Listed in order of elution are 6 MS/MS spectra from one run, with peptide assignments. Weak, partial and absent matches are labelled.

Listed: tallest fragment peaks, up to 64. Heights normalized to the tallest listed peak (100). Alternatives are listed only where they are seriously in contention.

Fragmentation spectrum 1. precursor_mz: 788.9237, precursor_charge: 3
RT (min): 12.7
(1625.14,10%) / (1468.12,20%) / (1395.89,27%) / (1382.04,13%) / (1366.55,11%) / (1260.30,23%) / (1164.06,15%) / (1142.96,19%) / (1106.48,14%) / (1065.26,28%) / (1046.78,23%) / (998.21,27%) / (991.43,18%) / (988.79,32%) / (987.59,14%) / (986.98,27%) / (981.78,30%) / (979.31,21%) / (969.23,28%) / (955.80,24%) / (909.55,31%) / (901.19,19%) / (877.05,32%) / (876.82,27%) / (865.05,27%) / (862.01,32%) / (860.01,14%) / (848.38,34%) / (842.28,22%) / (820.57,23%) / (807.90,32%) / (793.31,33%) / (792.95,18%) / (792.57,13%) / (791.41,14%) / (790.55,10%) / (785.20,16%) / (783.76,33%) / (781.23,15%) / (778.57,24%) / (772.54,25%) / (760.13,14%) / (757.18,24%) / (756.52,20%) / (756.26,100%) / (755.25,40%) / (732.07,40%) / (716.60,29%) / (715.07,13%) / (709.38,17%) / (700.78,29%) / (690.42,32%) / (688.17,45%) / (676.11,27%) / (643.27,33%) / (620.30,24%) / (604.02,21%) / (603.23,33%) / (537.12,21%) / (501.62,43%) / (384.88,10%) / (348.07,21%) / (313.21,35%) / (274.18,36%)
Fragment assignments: none
Suggested sequence: unknown
Neutral mass: 2363.749 Da

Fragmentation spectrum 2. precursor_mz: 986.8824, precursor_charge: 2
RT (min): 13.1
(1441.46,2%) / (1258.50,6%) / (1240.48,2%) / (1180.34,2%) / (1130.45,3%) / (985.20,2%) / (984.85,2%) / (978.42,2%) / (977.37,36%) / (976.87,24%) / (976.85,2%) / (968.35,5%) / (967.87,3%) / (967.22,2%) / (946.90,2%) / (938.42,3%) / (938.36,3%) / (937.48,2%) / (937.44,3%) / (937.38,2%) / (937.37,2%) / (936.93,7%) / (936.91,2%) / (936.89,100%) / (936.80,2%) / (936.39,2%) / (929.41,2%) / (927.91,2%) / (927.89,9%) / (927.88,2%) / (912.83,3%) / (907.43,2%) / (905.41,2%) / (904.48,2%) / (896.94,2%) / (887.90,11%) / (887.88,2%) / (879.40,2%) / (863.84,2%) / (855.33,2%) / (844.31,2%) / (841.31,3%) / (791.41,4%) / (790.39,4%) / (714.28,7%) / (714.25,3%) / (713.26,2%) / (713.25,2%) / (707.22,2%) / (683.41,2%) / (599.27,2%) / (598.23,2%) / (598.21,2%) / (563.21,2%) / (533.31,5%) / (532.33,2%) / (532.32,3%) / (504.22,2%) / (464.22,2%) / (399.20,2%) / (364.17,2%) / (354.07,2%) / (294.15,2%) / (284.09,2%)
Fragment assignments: none
Suggested sequence: unknown
Neutral mass: 1971.750 Da

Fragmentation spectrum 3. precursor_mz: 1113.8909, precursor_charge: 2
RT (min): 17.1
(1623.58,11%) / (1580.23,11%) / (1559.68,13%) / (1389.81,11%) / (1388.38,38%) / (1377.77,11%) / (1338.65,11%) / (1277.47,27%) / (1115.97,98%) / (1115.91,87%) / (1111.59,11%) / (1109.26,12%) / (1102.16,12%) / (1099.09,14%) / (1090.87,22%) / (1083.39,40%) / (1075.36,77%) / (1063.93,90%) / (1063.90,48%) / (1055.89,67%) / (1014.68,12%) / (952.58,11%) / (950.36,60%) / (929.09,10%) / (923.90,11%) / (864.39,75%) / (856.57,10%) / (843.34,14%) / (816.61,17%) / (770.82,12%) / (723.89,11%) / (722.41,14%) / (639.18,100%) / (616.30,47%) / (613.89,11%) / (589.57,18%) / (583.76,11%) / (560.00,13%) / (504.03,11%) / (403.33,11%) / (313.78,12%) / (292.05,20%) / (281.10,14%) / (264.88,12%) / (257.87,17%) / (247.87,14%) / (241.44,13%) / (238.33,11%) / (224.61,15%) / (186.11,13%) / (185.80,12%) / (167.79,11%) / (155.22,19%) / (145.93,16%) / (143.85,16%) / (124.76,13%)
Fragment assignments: none
Suggested sequence: unknown
Neutral mass: 2225.767 Da

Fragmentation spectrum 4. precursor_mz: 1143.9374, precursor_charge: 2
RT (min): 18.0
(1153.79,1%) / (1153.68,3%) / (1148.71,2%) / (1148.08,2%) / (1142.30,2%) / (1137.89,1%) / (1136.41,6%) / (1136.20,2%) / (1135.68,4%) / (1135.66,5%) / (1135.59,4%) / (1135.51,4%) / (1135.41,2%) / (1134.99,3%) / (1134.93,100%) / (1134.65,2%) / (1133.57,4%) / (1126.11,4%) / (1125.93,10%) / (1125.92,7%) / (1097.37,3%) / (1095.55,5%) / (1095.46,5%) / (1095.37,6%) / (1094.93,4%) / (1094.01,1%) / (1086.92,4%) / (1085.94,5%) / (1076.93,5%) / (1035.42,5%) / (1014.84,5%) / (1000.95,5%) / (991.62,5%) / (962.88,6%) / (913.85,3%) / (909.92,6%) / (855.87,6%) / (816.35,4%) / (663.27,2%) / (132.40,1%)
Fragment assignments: none
Suggested sequence: unknown
Neutral mass: 2285.860 Da

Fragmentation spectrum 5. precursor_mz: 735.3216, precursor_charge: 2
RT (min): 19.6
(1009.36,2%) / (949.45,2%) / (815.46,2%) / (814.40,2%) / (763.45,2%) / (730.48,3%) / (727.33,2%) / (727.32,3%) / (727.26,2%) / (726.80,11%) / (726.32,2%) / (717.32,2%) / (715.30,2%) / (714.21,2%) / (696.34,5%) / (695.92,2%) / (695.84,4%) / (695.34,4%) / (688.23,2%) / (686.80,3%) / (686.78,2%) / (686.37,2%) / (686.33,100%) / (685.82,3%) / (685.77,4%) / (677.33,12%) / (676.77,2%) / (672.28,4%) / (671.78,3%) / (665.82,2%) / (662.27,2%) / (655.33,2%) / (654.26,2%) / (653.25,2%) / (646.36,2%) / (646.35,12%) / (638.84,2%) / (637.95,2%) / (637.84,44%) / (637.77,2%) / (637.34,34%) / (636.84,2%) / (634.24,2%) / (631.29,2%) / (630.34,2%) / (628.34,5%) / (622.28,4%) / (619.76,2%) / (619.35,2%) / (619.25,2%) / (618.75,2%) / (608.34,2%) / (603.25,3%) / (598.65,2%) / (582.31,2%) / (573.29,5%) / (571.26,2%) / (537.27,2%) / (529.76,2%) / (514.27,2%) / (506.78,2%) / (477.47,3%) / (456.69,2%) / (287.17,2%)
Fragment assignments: none
Suggested sequence: unidentified
Neutral mass: 1468.629 Da

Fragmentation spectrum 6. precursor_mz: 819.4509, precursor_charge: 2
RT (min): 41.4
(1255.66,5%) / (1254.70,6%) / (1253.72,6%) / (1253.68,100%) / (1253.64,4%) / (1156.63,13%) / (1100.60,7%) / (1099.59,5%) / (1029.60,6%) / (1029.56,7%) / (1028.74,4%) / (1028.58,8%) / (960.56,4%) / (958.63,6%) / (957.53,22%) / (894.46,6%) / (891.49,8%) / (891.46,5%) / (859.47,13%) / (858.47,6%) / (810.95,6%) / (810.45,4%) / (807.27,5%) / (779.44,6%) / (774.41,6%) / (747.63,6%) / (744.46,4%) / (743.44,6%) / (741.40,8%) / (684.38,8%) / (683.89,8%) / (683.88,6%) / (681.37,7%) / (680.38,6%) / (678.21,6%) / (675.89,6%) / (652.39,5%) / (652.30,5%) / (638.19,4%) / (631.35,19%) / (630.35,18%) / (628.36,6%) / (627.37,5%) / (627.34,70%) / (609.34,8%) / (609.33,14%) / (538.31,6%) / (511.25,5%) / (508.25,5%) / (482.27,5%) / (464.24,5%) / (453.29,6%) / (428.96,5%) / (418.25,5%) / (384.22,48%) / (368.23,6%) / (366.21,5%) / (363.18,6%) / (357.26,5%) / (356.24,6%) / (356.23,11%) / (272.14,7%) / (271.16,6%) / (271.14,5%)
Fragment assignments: 271.14 is b3; 356.23 is a4; 363.18 is y3; 366.21 is b4-H2O; 384.22 is b4; 464.24 is b5-NH3; 609.33 is b7; 627.34 is y13 2+; 630.35 is y6; 680.38 is b8; 683.88 is y14 2+; 684.38 is y14 2+ 13C; 743.44 is y7; 779.44 is b9; 810.45 is precursor-NH3 2+; 810.95 is precursor-NH3 2+ 13C; 858.47 is y8; 894.46 is b10; 957.53 is y9; 1028.58 is y10; 1099.59 is y11; 1100.60 is y11 13C; 1156.63 is y12; 1253.68 is y13
Suggested sequence: GVNLPGAAVDLPAVSEK isolated at M+1
Estimated confidence: 90%
Monoisotopic mass: 1635.8832 Da; Intensity explained: 61%; Neutral mass: 1636.887 Da (M+1 peak)

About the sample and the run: Source species: Homo sapiens. Sample details: strain: HEK293T; material: cell lysate; extract: TiO2 phosphopeptide enrichment. Proteins were cut into peptides with trypsin.